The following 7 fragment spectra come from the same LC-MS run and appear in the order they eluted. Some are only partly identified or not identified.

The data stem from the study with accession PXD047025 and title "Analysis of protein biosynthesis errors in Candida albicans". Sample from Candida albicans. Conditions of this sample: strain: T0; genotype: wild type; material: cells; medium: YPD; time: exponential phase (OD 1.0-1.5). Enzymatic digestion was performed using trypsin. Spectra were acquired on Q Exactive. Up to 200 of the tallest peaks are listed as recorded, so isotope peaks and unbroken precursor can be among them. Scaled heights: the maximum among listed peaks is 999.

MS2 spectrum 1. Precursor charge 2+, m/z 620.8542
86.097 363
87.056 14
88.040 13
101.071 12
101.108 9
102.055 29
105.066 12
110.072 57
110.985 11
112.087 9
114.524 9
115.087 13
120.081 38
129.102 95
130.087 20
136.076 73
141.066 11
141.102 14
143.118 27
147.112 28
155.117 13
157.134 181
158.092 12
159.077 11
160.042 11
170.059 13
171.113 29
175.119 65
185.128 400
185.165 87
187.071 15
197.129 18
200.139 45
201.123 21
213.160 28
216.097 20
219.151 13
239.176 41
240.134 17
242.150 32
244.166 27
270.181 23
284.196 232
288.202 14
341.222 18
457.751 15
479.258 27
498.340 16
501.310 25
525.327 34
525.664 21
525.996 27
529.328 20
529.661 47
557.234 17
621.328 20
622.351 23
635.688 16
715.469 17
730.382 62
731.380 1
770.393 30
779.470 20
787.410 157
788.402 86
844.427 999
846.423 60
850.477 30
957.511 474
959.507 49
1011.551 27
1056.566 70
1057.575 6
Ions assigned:
175.119 y1 +R
288.202 y2 +L
501.310 y5 +GGV
730.382 y7 +GD[+57.0215]
787.410 y8 +G
844.427 y9 +G
957.511 y10 +I
479.258 y10++
185.128 b2 +AL
284.196 b3 +V
158.092 y1-NH3
157.134 a2
143.118 int IG-CO
171.113 int IG
185.165 int LV-CO
213.160 int LV
270.181 int VIG
86.097 imm. L/I
112.087 imm. R-NH3
731.380 y7 M+1
Possible identities:
1. ALVIGGGD[+57.0215]GGVLR [0.70]
Observed mass: 1239.694 Da

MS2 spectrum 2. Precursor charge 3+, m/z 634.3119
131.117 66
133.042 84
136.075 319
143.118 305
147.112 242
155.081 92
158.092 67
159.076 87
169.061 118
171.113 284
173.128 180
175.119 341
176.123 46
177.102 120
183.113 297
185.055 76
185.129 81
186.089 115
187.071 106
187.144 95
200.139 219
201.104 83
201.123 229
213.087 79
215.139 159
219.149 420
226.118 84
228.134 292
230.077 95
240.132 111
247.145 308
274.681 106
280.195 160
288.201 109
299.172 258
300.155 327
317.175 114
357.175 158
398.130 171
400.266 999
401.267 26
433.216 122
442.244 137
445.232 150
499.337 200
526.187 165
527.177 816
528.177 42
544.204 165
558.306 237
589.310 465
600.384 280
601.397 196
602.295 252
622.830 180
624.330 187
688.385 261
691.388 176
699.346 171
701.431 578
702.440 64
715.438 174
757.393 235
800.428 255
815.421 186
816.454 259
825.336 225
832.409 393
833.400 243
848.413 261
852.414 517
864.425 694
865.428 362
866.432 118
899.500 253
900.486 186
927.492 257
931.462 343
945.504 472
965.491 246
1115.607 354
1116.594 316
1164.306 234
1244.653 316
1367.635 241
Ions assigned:
175.119 y1 +R
400.266 y3 +PK
499.337 y4 +V
600.384 y5 +T
701.431 y6 +T
816.454 y7 +D
945.504 y8 +T[+27.9949]
1115.607 y10 +GL
558.306 y10++
1244.653 y11 +E
622.830 y11++
186.089 b2 +QG
544.204 b5 +DNE
927.492 y8-H2O
169.061 b2-NH3
398.130 b4-NH3
526.187 b5-H2O
527.177 b5-NH3
825.336 b8-H2O
158.092 a2
300.155 int IEG
357.175 int NEI
176.123 y1 M+1
401.267 y3 M+1
528.177 b5-NH3 M+1
702.440 y6 M+1
Possible identities:
1. QGDNEIEGLT[+27.9949]DTTVPKR [0.90]
Bonds covered: 11 of 16; Observed mass: 1899.914 Da

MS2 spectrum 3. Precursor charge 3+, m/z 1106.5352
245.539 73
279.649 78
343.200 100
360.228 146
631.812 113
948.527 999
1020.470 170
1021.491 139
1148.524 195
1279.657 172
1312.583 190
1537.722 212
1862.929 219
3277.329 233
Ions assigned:
360.228 y3 +NVK
1020.470 y9
1148.524 y10 +Q
948.527 b9
1279.657 b12 +PSM[+15.9949]
343.200 y3-NH3
631.812 b12-NH3++
Possible identities:
1. VTLQLAHGQPSM[+15.9949]IQLEQDYQANDC[+57.0215]SINVK picked at isotope +1 [0.55]
Observed mass: 3316.584 Da (M+1 peak)

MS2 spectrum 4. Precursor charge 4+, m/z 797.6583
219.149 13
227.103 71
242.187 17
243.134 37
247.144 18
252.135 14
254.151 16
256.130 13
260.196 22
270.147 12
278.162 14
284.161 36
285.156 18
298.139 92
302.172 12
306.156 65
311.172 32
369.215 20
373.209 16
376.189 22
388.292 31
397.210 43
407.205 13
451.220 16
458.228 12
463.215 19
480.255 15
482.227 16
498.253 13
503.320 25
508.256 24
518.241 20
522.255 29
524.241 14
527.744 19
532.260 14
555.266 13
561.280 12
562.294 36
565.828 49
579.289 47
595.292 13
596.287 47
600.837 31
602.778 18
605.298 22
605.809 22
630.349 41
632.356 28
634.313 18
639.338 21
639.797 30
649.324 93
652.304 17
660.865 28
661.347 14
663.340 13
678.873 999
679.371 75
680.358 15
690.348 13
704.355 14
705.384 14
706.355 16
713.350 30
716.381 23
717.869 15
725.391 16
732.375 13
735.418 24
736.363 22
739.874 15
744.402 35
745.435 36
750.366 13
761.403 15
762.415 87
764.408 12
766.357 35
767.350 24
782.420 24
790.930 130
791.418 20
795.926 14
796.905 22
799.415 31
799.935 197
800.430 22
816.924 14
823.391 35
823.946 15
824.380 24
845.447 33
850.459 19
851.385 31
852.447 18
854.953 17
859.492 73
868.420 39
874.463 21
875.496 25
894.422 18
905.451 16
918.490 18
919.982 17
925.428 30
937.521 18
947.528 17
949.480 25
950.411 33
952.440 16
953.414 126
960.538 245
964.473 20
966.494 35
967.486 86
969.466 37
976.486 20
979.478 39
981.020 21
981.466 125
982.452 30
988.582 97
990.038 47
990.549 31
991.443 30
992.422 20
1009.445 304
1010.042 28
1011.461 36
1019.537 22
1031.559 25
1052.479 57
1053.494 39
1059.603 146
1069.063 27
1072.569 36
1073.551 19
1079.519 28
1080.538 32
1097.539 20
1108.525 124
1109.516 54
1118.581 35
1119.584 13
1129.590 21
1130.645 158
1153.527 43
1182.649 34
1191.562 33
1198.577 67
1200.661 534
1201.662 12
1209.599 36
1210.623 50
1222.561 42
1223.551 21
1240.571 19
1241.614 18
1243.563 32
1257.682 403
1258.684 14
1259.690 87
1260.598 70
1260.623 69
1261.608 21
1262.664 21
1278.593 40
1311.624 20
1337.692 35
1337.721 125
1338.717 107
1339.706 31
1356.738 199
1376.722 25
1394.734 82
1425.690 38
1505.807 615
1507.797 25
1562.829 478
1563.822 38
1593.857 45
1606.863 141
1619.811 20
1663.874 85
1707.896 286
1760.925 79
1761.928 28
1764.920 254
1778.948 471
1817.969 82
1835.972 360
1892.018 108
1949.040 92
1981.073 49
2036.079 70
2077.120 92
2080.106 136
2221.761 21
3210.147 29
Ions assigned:
562.294 y5
649.324 y6 +S
762.415 y7 +L
875.496 y8 +L
988.582 y9 +L
1200.661 y11 +PD
600.837 y11++
1337.721 y12 +H
1505.807 y14 +PA
1606.863 y15 +T
1707.896 y16 +T
1778.948 y17 +A
1892.018 y18 +L
990.038 y19++ +S
2080.106 y20 +T
458.228 b4
652.304 b6 +GH
766.357 b7 +N
1009.445 b9 +GW
1108.525 b10 +V
605.298 b11++ +T
744.402 y7-H2O
1182.649 y11-H2O
845.447 y16-H2O++
1760.925 y17-H2O
937.521 y18-H2O++
981.020 y19-H2O++
1031.559 y20-H2O++
311.172 b3-H2O
991.443 b9-H2O
992.422 b9-NH3
1191.562 b11-H2O
596.287 b11-H2O++
1278.593 b12-H2O
639.797 b12-H2O++
252.135 int TPA-H2O
270.147 int TPA
284.161 int TSL-H2O
302.172 int TSL
306.156 int PAH
373.209 int TSLA
407.205 int TPAH
518.241 int PAHPD
1201.662 y11 M+1
1338.717 y12 M+1
1761.928 y17-H2O M+1
Possible identities:
1. [+57.0215]-GTLEGHNGWVTSLATTPAHPDLLLSGSRDK [0.40]
2. GTLEGH[+57.0215]NGWVTSLATTPAHPDLLLSGSRDK [0.15]
3. GTLE[+57.0215]GHNGWVTSLATTPAHPDLLLSGSRDK [0.10]
The fragments leave the site open.
Observed mass: 3186.604 Da

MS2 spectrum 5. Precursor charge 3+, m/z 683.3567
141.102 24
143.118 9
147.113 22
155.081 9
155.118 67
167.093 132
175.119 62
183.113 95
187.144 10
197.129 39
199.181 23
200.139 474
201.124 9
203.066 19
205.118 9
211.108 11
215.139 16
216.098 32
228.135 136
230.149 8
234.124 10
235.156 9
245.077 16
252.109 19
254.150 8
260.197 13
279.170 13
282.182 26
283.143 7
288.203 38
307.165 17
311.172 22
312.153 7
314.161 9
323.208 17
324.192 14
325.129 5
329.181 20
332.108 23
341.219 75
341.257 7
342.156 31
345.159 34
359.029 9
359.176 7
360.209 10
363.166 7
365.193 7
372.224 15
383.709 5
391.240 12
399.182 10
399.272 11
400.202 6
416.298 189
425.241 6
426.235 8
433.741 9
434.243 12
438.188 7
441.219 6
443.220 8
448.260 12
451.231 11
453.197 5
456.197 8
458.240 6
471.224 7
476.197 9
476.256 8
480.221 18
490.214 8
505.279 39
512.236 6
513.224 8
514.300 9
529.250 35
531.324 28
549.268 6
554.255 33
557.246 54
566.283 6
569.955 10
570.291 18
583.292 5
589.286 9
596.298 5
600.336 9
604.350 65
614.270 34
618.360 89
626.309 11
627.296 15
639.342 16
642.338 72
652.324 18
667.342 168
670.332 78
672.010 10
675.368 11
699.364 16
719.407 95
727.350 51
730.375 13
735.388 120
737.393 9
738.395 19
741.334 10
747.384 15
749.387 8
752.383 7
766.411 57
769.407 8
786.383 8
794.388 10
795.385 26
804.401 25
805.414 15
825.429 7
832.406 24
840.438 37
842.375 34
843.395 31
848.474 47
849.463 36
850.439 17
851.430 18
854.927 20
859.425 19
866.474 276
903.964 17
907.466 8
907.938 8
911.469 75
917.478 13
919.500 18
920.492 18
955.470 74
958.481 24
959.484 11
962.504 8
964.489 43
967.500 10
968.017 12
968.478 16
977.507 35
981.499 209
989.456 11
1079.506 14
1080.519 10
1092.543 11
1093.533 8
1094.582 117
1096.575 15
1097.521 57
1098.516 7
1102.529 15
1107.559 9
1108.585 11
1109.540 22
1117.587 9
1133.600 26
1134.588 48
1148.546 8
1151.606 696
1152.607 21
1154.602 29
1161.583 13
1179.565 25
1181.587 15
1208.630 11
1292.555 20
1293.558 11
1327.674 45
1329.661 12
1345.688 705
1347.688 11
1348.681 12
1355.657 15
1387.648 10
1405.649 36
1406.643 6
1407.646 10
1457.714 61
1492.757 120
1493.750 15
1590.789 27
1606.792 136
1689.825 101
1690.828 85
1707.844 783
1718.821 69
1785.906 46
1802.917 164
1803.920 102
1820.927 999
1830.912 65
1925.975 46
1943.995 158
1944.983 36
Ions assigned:
175.119 y1 +R
288.203 y2 +L
416.298 y3 +K
531.324 y4 +D
618.360 y5 +S
719.407 y6 +T
360.209 y6++
866.474 y7 +F
433.741 y7++
981.499 y8 +D
1094.582 y9 +L
1151.606 y10 +G
1345.688 y11 +H[+57.0215]
1492.757 y12 +F
1606.792 y13 +N
1707.844 y14 +T
569.955 y14+++
1820.927 y15 +L
228.135 b2 +NL
341.219 b3 +L
1329.661 b11
399.272 y3-NH3
514.300 y4-NH3
1133.600 y10-H2O
1134.588 y10-NH3
1327.674 y11-H2O
795.385 y13-NH3++
1689.825 y14-H2O
1802.917 y15-H2O
211.108 b2-NH3
323.208 b3-H2O
324.192 b3-NH3
425.241 b4-NH3
200.139 a2
187.144 int LT-CO
197.129 int LT-H2O
203.066 int SD
215.139 int LT
216.098 int TN
252.109 int H[+57.0215]G
311.172 int LTN-H2O
314.161 int FH[+57.0215]-CO
329.181 int LTN
342.156 int FH[+57.0215]
345.159 int TNF-H2O
363.166 int TNF
365.193 int H[+57.0215]GL
456.197 int NFH[+57.0215]
480.221 int H[+57.0215]GLD
513.224 int NFH[+57.0215]G
557.246 int TNFH[+57.0215]
570.291 y14+++ M+1
1152.607 y10 M+1
1493.750 y12 M+1
1690.828 y14-H2O M+1
1803.920 y15-H2O M+1
Possible identities:
1. NLLTNFH[+57.0215]GLDFTSDKLR [0.75]
Observed mass: 2047.048 Da

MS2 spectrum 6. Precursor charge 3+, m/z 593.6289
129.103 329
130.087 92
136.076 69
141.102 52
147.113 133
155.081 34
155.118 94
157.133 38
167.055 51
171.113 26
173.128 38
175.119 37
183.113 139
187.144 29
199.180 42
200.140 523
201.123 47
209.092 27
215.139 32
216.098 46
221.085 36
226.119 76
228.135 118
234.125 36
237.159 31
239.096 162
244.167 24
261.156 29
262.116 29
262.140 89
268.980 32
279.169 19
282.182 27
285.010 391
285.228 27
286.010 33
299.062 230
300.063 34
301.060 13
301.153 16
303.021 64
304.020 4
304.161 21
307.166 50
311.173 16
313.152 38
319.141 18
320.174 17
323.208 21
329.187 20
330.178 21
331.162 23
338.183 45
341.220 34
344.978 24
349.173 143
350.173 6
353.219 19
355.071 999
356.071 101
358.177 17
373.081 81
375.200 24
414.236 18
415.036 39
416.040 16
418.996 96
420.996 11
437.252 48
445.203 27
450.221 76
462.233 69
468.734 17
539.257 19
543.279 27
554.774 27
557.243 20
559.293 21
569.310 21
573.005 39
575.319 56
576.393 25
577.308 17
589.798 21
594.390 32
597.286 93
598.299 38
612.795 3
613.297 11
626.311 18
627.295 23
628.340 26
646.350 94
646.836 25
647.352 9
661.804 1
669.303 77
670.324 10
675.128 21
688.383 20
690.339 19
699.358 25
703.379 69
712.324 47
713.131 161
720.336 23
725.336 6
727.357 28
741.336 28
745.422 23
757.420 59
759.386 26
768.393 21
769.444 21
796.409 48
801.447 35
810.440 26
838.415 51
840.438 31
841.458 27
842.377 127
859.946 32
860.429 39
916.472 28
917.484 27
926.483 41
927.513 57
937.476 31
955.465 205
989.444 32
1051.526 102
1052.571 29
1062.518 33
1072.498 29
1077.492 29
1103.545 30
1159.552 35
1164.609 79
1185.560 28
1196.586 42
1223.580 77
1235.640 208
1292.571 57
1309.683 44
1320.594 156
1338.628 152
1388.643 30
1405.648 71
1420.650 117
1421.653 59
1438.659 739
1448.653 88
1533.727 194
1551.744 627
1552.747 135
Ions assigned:
147.113 y1 +K
262.140 y2 +D
349.173 y3 +S
450.221 y4 +T
597.286 y5 +F
712.324 y6 +D
1223.580 y10
1438.659 y12 +TN
1551.744 y13 +L
228.135 b2 +NL
341.220 b3 +L
703.379 b6 +TNF
129.103 y1-H2O
130.087 y1-NH3
331.162 y3-H2O
1320.594 y11-NH3
1420.650 y12-H2O
1533.727 y13-H2O
323.208 b3-H2O
468.734 b8-H2O++
200.140 a2
350.173 y3 M+1
1421.653 y12-H2O M+1
1552.747 y13 M+1
Possible identities:
1. NLLTNFH[+57.0215]GLDFTSDK [0.50]
2. NLLTNFHGLD[+57.0215]FTSDK [0.10]
The fragments leave the site open.
Observed mass: 1777.865 Da

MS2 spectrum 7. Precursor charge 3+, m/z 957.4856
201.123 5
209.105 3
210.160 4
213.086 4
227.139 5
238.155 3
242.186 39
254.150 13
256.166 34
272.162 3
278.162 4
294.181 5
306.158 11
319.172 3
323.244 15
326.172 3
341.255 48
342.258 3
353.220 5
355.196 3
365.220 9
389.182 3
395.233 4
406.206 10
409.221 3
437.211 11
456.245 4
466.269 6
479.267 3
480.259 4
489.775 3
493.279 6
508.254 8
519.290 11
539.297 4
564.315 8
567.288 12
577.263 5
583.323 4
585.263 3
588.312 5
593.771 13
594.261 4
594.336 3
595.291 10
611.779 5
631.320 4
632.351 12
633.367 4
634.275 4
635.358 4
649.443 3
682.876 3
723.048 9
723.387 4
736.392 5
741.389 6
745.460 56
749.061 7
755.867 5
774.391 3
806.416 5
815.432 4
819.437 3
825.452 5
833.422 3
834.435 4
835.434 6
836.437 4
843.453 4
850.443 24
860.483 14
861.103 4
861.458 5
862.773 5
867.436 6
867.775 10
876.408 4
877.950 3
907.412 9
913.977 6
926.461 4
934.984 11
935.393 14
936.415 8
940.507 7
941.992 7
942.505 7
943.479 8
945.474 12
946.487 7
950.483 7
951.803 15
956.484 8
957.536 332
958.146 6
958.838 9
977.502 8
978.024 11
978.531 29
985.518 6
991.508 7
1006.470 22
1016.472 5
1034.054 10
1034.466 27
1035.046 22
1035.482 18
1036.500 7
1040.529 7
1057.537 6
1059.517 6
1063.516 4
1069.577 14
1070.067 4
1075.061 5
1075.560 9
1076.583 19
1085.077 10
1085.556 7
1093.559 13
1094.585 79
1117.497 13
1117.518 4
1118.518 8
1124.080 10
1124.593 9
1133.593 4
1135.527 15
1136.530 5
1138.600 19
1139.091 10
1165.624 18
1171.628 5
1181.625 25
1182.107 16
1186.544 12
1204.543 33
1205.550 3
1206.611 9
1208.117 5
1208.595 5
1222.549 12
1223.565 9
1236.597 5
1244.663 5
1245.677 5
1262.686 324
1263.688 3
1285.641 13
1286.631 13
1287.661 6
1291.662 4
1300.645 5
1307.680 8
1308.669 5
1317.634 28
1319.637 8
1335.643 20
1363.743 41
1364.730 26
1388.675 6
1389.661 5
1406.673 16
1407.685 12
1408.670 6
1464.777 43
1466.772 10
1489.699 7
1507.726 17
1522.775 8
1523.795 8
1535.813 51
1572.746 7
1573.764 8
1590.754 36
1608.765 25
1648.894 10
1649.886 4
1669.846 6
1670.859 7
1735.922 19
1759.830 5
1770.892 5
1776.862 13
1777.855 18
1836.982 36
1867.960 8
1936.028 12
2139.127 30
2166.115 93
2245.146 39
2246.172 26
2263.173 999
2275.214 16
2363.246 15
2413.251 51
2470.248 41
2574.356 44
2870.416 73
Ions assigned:
319.172 y3 +GSR
406.206 y4 +S
519.290 y5 +L
745.460 y7 +LL
860.483 y8 +D
479.267 y9++ +P
1094.585 y10 +H
1165.624 y11 +A
583.323 y11++
1262.686 y12 +P
1363.743 y13 +T
1464.777 y14 +T
1535.813 y15 +A
1648.894 y16 +L
1735.922 y17 +S
1836.982 y18 +T
1936.028 y19 +V
1138.600 y22++ +N[-17.0265]GW
2413.251 y23 +H
2470.248 y24 +G
272.162 b3 +GTL
595.291 b6 +EGH
935.393 b9 +N[-17.0265]GW
1034.466 b10 +V
1135.527 b11 +T
1222.549 b12 +S
611.779 b12++
1335.643 b13 +L
1406.673 b14 +A
1507.726 b15 +T
1608.765 b16 +T
1776.862 b18 +PA
1063.516 b21++ +HPD
389.182 y4-NH3
843.453 y8-NH3
940.507 y9-NH3
1076.583 y10-H2O
539.297 y10-NH3++
1244.663 y12-H2O
1245.677 y12-NH3
254.150 b3-H2O
577.263 b6-H2O
1016.472 b10-H2O
1117.497 b11-H2O
1204.543 b12-H2O
1317.634 b13-H2O
1388.675 b14-H2O
1489.699 b15-H2O
1590.754 b16-H2O
1759.830 b18-NH3
567.288 a6
907.412 a9
1006.470 a10
951.803 parent-NH3+++
306.158 int PAH
326.172 int PDL
437.211 int LEGH
631.320 int PAHPDL
1136.530 b11 M+1
1205.550 b12-H2O M+1
1263.688 y12 M+1
1407.685 b14 M+1
1649.886 y16 M+1
1777.855 b18 M+1
Possible identities:
1. GTLEGHN[-17.0265]GWVTSLATTPAHPDLLLSGSR [0.70]
Observed mass: 2869.435 Da